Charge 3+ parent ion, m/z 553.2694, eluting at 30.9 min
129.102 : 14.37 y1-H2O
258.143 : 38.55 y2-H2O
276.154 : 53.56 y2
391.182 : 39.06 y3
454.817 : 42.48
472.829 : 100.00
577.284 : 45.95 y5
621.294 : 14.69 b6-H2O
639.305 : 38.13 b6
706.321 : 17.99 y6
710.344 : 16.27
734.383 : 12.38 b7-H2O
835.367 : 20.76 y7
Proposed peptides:
  IESHATLAEESVDEK (confidence 90%)
PTMs: none; Calculated monoisotopic mass: 1656.7843 Da; Explained intensity: 65%; Backbone bonds with an ion: 6 of 14; Residues the ladder does not order: I1-T6, L7-A8, S11-V12, E14-K15

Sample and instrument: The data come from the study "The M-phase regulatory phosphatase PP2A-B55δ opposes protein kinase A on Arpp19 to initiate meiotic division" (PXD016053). Species sampled: Xenopus laevis. Proteolytic enzyme: trypsin. Measured on Q Exactive Plus.